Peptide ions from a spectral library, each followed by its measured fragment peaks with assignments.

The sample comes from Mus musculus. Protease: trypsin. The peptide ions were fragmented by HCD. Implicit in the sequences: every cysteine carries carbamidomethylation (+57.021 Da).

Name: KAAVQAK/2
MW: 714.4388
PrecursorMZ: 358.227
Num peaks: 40
112.09 10
129.10 95 y1-H2O
130.09 100 y1-NH3
135.25 3
135.25 3
136.08 3
147.11 85 y1
157.11 9
157.13 2
169.13 4
185.13 2
200.14 3 b2
211.16 13
218.15 15 y2
228.18 2
239.15 4
256.18 15
260.20 14
271.18 8 b3
326.15 4
340.20 4
341.23 8
343.17 3
361.70 2
367.21 3
368.19 12
384.27 21
385.22 95
453.28 4
456.26 49
470.31 28 a5
474.27 8
481.28 9 b5-NH3
498.30 58 b5
541.35 57 a6
569.34 32 b6
570.31 3
584.35 3
587.35 3 y6
602.36 11
How sure: 0.95

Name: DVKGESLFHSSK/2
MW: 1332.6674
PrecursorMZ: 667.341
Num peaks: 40
110.07 17 imm H
129.10 100 y1-H2O
130.09 6 y1-NH3
141.10 2
147.11 9 y1
168.11 2
169.10 3
187.11 27 a2
215.10 2 b2
216.13 3 y2-H2O
225.10 7 internal HS
228.17 2 internal VK
234.14 9 y2
257.14 2 internal FH-CO
285.13 4 internal FH
321.18 15 y3
359.03 15
422.21 2
434.72 2
440.22 6 y4-H2O
445.23 2
458.24 15 y4
478.23 2
551.29 2 y10-H2O^2+
551.78 4 y10-NH3^2+
560.29 14 y10^2+
587.29 2 y5-H2O
605.31 7 y5
643.32 3
662.35 3
671.31 5
718.39 2 y6
758.34 5
787.41 3 y7-H2O
799.41 4
805.42 7 y7
934.46 4 y8
973.47 8 y9-H2O
991.48 31 y9
1119.58 7 y10
How sure: 0.99

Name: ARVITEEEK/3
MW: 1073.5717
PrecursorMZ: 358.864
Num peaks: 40
102.06 29 imm E
110.07 49
120.08 83
129.10 50 y1-H2O
130.09 40 y1-NH3
147.11 46 y1
177.10 35
185.16 7
203.10 15 y3^2+
206.66 51
211.12 79 b2-NH3
213.09 10 internal TE-H2O
228.15 100 b2
231.10 27 internal TE
240.13 14
241.08 15 internal EE-H2O
258.14 42 y2-H2O
259.09 11 internal EE
271.18 8 b5^2+
276.16 26 y2
299.22 52 a3
326.23 9
327.21 75 b3
341.27 8
343.17 9
344.24 26
362.68 7
387.19 39 y3-H2O
405.20 10 y3
412.30 34 a4
427.20 12
440.30 37 b4
516.23 18 y4-H2O
523.33 16 b5-H2O
528.25 10
534.24 15 y4
541.34 8 b5
587.29 10
615.28 13
635.29 19 y5
How sure: 0.99